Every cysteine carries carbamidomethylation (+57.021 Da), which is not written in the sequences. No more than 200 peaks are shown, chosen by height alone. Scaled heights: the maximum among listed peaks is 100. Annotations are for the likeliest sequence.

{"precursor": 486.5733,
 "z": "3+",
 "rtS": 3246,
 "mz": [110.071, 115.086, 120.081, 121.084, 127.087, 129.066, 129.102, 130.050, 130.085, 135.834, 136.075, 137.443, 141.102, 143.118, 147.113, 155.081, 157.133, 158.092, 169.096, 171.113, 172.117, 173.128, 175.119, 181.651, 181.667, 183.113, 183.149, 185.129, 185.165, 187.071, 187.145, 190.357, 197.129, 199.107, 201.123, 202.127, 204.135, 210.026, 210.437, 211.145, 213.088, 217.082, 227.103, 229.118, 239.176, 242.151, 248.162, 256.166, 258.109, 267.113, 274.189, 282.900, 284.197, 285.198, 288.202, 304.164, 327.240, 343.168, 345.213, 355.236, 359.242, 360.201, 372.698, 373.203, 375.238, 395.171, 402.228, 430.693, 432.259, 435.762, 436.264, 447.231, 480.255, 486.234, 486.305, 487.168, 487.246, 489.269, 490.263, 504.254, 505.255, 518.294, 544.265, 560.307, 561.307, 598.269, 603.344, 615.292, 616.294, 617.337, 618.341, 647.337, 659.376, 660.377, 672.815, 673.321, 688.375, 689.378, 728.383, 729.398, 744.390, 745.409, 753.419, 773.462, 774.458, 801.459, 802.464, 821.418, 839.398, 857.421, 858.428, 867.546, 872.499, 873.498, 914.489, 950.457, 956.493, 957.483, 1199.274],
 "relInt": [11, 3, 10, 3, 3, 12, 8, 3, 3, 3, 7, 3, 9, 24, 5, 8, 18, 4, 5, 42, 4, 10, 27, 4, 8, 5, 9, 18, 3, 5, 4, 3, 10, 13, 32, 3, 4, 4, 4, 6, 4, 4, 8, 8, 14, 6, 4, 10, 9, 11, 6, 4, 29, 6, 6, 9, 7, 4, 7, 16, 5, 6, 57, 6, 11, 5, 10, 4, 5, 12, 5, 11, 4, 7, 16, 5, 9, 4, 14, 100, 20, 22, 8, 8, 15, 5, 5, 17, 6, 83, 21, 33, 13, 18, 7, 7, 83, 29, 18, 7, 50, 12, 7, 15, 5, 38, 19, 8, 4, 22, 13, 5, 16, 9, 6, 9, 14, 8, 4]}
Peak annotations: 175.119 -> y1, 274.189 -> y2, 375.238 -> y3, 490.263 -> y4, 603.344 -> y5, 821.418 -> y7, 950.457 -> y8, 544.265 -> y9²⁺, 672.815 -> y12²⁺, 171.113 -> b2, 242.151 -> b3, 158.092 -> y1-NH3, 143.118 -> a2, 110.071 -> Imm-H, 172.117 -> b2 iso1, 673.321 -> y12²⁺ iso1
Likeliest peptide: LGAEHESMIDTVR (0.90)
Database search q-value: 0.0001
Source protein: Probable transcriptional regulatory protein (Rv2884, I6X5M3)
Residues: 215-227
Taxon: Mycobacterium tuberculosis
Likely co-fragmented peptide: VALALGSGGAR (2+), giving 284.197 -> b3, 355.236 -> b4, 360.201 -> y4, 447.231 -> y5, 504.254 -> y6, 617.337 -> y7, 688.375 -> y8, 801.459 -> y9, 872.499 -> y10

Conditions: The origin of the sample is Mycobacterium tuberculosis H37Rv. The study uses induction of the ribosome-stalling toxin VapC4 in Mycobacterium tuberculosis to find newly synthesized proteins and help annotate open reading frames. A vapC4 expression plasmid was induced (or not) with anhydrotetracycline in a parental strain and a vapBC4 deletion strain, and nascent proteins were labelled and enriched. Enzyme used for proteolysis: trypsin. For these measurements the instrument was Orbitrap Eclipse.